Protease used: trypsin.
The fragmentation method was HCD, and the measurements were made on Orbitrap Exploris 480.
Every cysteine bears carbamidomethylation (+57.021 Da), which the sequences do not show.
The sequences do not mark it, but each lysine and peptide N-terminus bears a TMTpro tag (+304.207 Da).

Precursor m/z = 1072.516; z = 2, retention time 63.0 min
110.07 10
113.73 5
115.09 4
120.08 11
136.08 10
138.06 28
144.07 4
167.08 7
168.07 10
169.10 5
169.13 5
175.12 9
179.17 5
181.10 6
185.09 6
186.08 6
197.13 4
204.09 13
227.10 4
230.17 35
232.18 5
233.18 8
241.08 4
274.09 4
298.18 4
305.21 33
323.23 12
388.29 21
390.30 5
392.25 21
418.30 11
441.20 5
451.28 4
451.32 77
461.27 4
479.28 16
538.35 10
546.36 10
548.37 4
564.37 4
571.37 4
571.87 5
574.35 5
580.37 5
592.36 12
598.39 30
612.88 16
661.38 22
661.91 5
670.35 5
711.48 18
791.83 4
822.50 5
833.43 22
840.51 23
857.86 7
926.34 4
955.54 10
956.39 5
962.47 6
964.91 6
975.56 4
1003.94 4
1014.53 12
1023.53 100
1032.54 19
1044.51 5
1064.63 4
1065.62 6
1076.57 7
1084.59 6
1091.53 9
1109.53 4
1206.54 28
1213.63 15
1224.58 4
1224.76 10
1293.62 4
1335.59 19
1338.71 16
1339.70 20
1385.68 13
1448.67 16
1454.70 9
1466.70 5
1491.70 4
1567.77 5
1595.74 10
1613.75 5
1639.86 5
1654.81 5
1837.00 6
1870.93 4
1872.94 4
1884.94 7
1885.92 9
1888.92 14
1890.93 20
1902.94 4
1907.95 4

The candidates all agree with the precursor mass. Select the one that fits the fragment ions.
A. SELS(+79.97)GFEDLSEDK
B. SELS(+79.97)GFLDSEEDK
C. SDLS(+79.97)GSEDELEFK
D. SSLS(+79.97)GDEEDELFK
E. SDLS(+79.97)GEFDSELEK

Answer: D
Matches among the b and y ions: 2 for A, 2 for B, 6 for C, 11 for D and 4 for E.

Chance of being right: 99%
Identified fragments:
- 120.08: immonium F
- 305.21: cleaved tag
- 392.25: b1
- 451.28: a2
- 451.32: y1
- 461.27: b2-H2O
- 479.28: b2
- 564.37: a3
- 574.35: b3-H2O
- 592.36: b3
- 598.39: y2
- 661.38: b4-H3PO4
- 711.48: y3
- 822.50: y4-H2O
- 833.43: b6-H3PO4
- 840.51: y4
- 955.54: y5
- 962.47: b7-H3PO4
- 1023.53: prec-H3PO4 2+
- 1084.59: y6
- 1091.53: b8-H3PO4
- 1206.54: b9-H3PO4
- 1213.63: y7
- 1335.59: b10-H3PO4
- 1385.68: y9
- 1448.67: b11-H3PO4
- 1454.70: y10-H3PO4
- 1567.77: y11-H3PO4
- 1595.74: b12-H3PO4
- 1654.81: y12-H3PO4